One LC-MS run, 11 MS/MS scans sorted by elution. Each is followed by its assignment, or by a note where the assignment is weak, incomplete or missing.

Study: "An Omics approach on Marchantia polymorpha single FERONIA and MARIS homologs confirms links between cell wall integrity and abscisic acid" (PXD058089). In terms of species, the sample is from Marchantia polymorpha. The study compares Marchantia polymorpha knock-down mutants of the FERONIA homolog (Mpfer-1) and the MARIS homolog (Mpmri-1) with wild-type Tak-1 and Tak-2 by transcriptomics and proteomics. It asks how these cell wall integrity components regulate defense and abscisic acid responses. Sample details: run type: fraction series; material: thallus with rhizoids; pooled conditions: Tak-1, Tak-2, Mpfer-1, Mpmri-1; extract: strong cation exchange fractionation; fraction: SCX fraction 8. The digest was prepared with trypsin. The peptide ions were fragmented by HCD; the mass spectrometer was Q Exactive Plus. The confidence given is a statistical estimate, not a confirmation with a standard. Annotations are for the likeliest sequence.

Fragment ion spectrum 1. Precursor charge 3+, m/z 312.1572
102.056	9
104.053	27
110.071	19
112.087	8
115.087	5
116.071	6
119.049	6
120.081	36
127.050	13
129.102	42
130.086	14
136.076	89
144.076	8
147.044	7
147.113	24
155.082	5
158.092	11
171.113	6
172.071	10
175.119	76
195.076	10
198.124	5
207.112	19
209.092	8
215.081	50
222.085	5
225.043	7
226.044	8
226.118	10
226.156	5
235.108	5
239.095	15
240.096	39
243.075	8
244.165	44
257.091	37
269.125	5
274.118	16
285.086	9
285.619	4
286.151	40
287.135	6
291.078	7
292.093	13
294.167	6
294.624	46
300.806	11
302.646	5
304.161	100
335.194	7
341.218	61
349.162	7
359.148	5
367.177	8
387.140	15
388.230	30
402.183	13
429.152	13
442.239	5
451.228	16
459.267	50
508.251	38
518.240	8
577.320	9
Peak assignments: 104.053 [Imm-M] | 110.071 [Imm-H] | 129.102 [y1-H2O] | 130.086 [y1-NH3] | 147.113 [y1] | 171.113 [y3(2+)] | 195.076 [b2-NH3] | 226.156 [y2-H2O] | 244.165 [y2] | 341.218 [y3]
Hits:
  NPNHMPPK [0.80]

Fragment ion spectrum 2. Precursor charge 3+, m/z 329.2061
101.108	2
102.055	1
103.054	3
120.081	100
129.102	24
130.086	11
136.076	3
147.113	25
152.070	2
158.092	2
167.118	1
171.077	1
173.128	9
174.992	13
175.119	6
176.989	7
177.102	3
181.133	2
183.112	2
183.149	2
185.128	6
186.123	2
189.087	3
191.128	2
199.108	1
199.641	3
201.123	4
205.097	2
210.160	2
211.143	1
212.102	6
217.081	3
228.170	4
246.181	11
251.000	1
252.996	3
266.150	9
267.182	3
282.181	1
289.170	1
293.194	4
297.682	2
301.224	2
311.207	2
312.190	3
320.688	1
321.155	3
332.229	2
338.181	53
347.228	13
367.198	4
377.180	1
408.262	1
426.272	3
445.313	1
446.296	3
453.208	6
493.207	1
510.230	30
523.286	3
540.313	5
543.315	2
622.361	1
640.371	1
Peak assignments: 101.108 [a1] | 129.102 [y1-H2O] | 130.086 [y1-NH3] | 147.113 [y1] | 210.160 [b2-H2O] | 211.143 [b2-NH3] | 228.170 [b2] | 246.181 [y2] | 301.224 [a3] | 311.207 [b3-H2O] | 312.190 [b3-NH3] | 320.688 [y6-NH3(2+)] | 347.228 [y3] | 408.262 [b4-H2O] | 426.272 [b4] | 446.296 [y4] | 523.286 [b5-NH3] | 540.313 [b5] | 543.315 [y5-NH3] | 622.361 [b6-NH3] | 640.371 [y6-NH3]
Hits:
  KVTPNVTVK [0.99]
Mass error: -0.3 ppm
From protein: Small ribosomal subunit protein uS7c (rps7, P06360)

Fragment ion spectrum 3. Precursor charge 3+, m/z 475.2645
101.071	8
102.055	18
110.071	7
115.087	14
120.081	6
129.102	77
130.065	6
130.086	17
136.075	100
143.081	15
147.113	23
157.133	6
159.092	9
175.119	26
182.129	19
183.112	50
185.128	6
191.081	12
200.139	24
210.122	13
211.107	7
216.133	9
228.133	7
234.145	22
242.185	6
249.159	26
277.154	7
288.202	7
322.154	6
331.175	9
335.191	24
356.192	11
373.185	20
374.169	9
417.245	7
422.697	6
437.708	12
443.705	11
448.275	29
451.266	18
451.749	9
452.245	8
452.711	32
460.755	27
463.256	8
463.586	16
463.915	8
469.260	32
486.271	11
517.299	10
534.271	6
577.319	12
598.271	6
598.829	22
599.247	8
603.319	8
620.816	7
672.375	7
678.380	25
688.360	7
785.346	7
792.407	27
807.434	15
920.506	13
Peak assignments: 101.071 [a1] | 102.055 [Imm-E] | 129.102 [y1-H2O] | 130.086 [y1-NH3] | 136.075 [Imm-Y] | 147.113 [y1] | 159.092 [y3-H2O(2+)] | 200.139 [a2] | 210.122 [b2-H2O] | 211.107 [b2-NH3] | 216.133 [y2-H2O] | 228.133 [b2] | 234.145 [y2] | 242.185 [internal LK] | 249.159 [internal YL-CO] | 277.154 [internal YL] | 331.175 [y6-NH3(2+)] | 335.191 [y3] | 373.185 [b3-H2O] | 374.169 [b3-NH3] | 448.275 [y4] | 451.749 [y8-H2O(2+)] | 452.245 [y8-NH3(2+)] | 460.755 [y8(2+)] | 469.260 [p-H2O(3+)] | 486.271 [b4-H2O] | 517.299 [y9(2+)] | 577.319 [y5] | 598.829 [y10(2+)] | 792.407 [y7] | 920.506 [y8]
Hits:
  QVYLKNTELTSK [0.99]
Mass error: -0.1 ppm

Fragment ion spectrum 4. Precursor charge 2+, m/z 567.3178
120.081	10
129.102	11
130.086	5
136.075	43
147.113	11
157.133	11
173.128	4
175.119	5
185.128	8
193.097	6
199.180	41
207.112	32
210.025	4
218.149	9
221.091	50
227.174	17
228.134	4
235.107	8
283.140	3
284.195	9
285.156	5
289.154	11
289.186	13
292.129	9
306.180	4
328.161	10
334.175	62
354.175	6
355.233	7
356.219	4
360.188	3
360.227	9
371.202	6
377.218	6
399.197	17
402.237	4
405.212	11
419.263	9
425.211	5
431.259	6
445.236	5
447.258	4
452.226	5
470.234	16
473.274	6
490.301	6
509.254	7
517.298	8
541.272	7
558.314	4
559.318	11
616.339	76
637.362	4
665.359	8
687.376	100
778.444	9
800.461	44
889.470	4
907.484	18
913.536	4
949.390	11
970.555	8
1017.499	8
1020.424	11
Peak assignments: 129.102 [y1-H2O] | 130.086 [y1-NH3] | 136.075 [Imm-Y] | 147.113 [y1] | 157.133 [internal LA-CO] | 185.128 [internal LA] | 193.097 [a2] | 199.180 [internal LL-CO] | 218.149 [y2] | 221.091 [b2] | 227.174 [internal LL] | 284.195 [internal GLL] | 285.156 [internal AAAA] | 289.186 [y3] | 306.180 [a3] | 334.175 [b3] | 355.233 [internal GLLA] | 419.263 [a4] | 431.259 [y5] | 447.258 [b4] | 558.314 [p-H2O(2+)] | 559.318 [y7] | 616.339 [y8] | 687.376 [y9] | 800.461 [y10] | 913.536 [y11] | 970.555 [y12]
Hits:
  YGLLAGGAAAAAK [0.99]
Mass error: -2.7 ppm

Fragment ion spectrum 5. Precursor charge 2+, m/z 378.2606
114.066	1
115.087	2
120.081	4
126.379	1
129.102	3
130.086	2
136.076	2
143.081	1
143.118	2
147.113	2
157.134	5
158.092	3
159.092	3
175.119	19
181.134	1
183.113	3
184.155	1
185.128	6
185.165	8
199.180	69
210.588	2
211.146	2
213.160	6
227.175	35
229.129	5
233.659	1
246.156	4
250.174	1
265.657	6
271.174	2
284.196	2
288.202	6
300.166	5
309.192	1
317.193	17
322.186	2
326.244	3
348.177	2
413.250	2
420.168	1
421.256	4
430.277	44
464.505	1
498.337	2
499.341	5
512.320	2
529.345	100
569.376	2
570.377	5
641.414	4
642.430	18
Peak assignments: 115.087 [internal AA-CO] | 143.081 [internal AA] | 157.134 [internal LA-CO] | 158.092 [y1-NH3] | 175.119 [y1] | 185.128 [internal LA] | 185.165 [internal LV-CO] | 199.180 [a2] | 213.160 [internal LV] | 227.175 [b2] | 229.129 [y2-NH3] | 246.156 [y2] | 284.196 [internal VLA] | 300.166 [y3-NH3] | 317.193 [y3] | 326.244 [b3] | 413.250 [y4-NH3] | 430.277 [y4] | 512.320 [y5-NH3] | 529.345 [y5] | 642.430 [y6]
Hits:
  LLVLAAR [0.98]
Mass error: +0.2 ppm

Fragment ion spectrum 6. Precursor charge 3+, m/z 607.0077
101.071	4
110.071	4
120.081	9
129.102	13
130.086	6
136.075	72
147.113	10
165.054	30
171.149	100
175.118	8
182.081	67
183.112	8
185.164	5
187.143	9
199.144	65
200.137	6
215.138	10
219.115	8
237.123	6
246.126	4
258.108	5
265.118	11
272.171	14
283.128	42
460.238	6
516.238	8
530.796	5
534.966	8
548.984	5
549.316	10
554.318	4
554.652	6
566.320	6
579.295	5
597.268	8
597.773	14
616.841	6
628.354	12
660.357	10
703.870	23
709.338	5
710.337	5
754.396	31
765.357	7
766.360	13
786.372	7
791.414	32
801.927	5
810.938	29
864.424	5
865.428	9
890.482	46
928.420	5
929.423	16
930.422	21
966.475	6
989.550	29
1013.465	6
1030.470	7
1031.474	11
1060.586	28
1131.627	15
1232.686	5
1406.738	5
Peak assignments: 136.075 [Imm-Y] | 171.149 [a2] | 175.118 [y1] | 187.143 [internal LT-CO] | 199.144 [b2] | 215.138 [internal LT] | 272.171 [y2] | 530.796 [y9(2+)] | 566.320 [y10(2+)] | 616.841 [y11(2+)] | 628.354 [y5] | 660.357 [y12(2+)] | 703.870 [y13(2+)] | 754.396 [y14(2+)] | 791.414 [y6] | 801.927 [y15-H2O(2+)] | 810.938 [y15(2+)] | 890.482 [y7] | 989.550 [y8] | 1060.586 [y9] | 1131.627 [y10] | 1232.686 [y11] | 1406.738 [y13]
Hits:
  VVLTSSTAAVVYNNKPR [0.99]
Mass error: +0.7 ppm
From protein: NAD-dependent epimerase/dehydratase domain-containing protein (AXG93_402s1490, A0A176WF21)

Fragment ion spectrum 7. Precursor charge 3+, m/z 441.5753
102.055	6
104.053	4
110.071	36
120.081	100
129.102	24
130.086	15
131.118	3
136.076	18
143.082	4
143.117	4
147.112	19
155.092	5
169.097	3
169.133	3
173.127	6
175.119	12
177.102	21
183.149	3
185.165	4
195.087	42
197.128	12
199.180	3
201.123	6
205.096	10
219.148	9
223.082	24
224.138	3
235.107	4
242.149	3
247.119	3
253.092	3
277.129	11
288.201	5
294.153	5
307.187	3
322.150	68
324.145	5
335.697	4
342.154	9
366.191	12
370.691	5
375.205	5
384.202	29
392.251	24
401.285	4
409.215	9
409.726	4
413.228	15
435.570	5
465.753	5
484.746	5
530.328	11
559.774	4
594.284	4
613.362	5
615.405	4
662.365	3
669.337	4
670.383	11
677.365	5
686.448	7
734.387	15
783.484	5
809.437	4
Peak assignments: 102.055 [Imm-E] | 104.053 [Imm-M] | 110.071 [Imm-H] | 129.102 [y1-H2O] | 130.086 [y1-NH3] | 147.112 [y1] | 224.138 [b2-H2O] | 242.149 [b2] | 370.691 [y6(2+)] | 375.205 [y3] | 409.215 [b7-H2O(2+)] | 435.570 [p-H2O(3+)] | 465.753 [b8-H2O(2+)] | 484.746 [y8(2+)]
Hits:
  QLIVEHDLPMK [0.95]
Mass error: -1.8 ppm

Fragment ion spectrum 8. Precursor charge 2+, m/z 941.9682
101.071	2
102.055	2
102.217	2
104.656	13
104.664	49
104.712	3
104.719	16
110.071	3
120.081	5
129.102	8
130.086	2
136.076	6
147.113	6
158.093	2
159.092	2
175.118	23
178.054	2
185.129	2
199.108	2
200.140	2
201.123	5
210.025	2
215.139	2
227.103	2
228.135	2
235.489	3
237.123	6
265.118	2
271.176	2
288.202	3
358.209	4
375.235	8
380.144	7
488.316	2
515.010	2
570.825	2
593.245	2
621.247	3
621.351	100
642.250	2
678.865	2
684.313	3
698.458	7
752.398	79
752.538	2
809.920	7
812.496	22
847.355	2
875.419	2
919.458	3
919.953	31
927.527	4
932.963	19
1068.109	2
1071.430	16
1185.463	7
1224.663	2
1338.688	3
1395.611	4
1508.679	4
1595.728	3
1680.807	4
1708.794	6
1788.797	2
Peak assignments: 120.081 [Imm-F] | 136.076 [Imm-Y] | 158.093 [y1-NH3] | 175.118 [y1] | 201.123 [internal IS] | 237.123 [a2] | 265.118 [b2] | 271.176 [y2-NH3] | 288.202 [y2] | 358.209 [y3-NH3] | 375.235 [y3] | 380.144 [b3] | 488.316 [y4] | 570.825 [y10(2+)] | 593.245 [b10(2+)] | 621.351 [y11(2+)] | 642.250 [b5] | 678.865 [y12(2+)] | 698.458 [y6] | 752.398 [y13(2+)] | 809.920 [y14(2+)] | 812.496 [y7] | 927.527 [y8] | 932.963 [p-H2O(2+)] | 1071.430 [b9] | 1185.463 [b10] | 1224.663 [y11-NH3] | 1338.688 [y12-H2O] | 1395.611 [b12] | 1508.679 [b13] | 1595.728 [b14] | 1680.807 [a15] | 1708.794 [b15]
Hits:
  TYDFDTGRDNPLISIR [0.99]
Mass error: -0.1 ppm

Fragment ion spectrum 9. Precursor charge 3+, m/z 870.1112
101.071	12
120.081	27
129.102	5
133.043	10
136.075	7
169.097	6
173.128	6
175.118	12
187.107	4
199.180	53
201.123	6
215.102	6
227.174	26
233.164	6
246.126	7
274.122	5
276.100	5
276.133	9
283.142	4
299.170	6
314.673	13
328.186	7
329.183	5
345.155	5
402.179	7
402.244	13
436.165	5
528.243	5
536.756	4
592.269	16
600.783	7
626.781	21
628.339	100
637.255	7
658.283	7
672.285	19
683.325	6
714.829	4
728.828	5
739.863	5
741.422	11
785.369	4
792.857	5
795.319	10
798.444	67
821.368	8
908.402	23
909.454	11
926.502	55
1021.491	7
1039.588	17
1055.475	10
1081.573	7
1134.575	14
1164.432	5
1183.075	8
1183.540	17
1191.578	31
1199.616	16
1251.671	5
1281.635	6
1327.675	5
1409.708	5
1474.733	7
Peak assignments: 101.071 [Imm-Q] | 120.081 [Imm-F] | 133.043 [Imm-C(cam)] | 169.097 [internal PA] | 175.118 [y1] | 199.180 [a2] | 227.174 [b2] | 246.126 [internal C(+57.02)I-CO] | 274.122 [internal C(+57.02)I] | 276.133 [internal FQ] | 299.170 [internal IQG] | 314.673 [y6(2+)] | 402.179 [internal QC(+57.02)I] | 402.244 [y4] | 436.165 [internal FQC(+57.02)] | 628.339 [y6] | 637.255 [internal PADSEH] | 741.422 [y7] | 785.369 [b14(2+)] | 798.444 [y8] | 926.502 [y9] | 1021.491 [b10] | 1039.588 [y10] | 1134.575 [b11] | 1191.578 [y22(2+)] | 1199.616 [y11] | 1281.635 [b12] | 1327.675 [y12] | 1409.708 [b13] | 1474.733 [y13]
Hits:
  ILPADSEHSAIFQC(+57.02)IQGLPEGGLR [0.65]
  ILPADSEHSAIFQC(+57.02)IQGIPEGGLR [0.35]

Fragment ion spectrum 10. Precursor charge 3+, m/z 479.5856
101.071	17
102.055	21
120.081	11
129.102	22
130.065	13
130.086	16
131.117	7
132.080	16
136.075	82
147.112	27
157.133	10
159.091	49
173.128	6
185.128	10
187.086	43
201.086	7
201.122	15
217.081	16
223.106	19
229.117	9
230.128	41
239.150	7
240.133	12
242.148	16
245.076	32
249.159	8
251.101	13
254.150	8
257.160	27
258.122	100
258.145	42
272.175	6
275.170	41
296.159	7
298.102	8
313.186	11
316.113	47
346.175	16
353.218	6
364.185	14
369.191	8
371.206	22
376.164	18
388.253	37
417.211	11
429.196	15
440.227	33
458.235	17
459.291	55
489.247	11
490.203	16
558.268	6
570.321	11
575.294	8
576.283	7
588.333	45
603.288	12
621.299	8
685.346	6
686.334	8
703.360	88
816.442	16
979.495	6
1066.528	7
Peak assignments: 101.071 [Imm-Q] | 102.055 [Imm-E] | 129.102 [y1-H2O] | 130.086 [y1-NH3] | 136.075 [Imm-Y] | 147.112 [y1] | 157.133 [internal AL-CO] | 159.091 [Imm-W] | 173.128 [internal LS-CO] | 185.128 [internal AL] | 201.086 [internal EA] | 201.122 [internal LS] | 217.081 [internal DE-CO] | 223.106 [internal SY-CO] | 229.117 [internal LD] | 230.128 [a2] | 242.148 [internal LQ] | 245.076 [internal DE] | 251.101 [internal SY] | 257.160 [y2-H2O] | 258.122 [b2] | 258.145 [y2-NH3] | 275.170 [y2] | 298.102 [internal DEA-H2O] | 313.186 [internal ALQ] | 316.113 [internal DEA] | 346.175 [internal LSY-H2O] | 364.185 [internal LSY] | 371.206 [b3] | 388.253 [y3] | 429.196 [internal LDEA] | 440.227 [b4-H2O] | 458.235 [b4] | 459.291 [y4] | 570.321 [y5-H2O] | 588.333 [y5] | 603.288 [b5-H2O] | 621.299 [b5] | 685.346 [y6-H2O] | 686.334 [y6-NH3] | 703.360 [y6] | 816.442 [y7] | 979.495 [y8] | 1066.528 [y9]
Hits:
  AWLSYLDEALQK [0.99]
Mass error: +0.2 ppm
From protein: indole-3-pyruvate monooxygenase (Mp_6g01420, A0AAF6BME2)

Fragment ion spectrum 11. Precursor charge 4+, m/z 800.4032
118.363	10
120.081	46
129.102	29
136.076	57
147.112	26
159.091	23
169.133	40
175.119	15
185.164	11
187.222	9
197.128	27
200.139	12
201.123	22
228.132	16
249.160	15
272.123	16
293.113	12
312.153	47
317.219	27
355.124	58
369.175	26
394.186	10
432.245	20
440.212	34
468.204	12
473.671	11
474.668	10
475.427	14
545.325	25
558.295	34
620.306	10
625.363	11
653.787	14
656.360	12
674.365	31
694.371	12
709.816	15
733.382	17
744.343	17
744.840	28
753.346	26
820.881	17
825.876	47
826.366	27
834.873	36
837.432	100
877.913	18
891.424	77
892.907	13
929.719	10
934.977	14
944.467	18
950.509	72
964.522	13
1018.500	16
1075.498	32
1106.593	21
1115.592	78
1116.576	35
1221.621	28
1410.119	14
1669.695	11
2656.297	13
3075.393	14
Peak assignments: 120.081 [Imm-F] | 129.102 [y1-H2O] | 136.076 [Imm-Y] | 147.112 [y1] | 169.133 [internal PV-CO] | 197.128 [internal PV] | 201.123 [internal IS] | 272.123 [internal VDG] | 293.113 [internal YE] | 312.153 [internal PVD] | 317.219 [y3] | 369.175 [internal PVDG] | 432.245 [y4] | 545.325 [y5] | 656.360 [y6-H2O] | 674.365 [y6] | 709.816 [b12(2+)] | 744.343 [b13-H2O(2+)] | 744.840 [b13-NH3(2+)] | 753.346 [b13(2+)] | 825.876 [b14-H2O(2+)] | 826.366 [b14-NH3(2+)] | 834.873 [b14(2+)] | 837.432 [y7] | 891.424 [b15(2+)] | 950.509 [y8] | 1075.498 [b19(2+)] | 1106.593 [y10] | 1221.621 [y11]
Hits:
  VADKDDDVYHFISYLPVDGVLYELDGLK [0.90]
Mass error: +0.9 ppm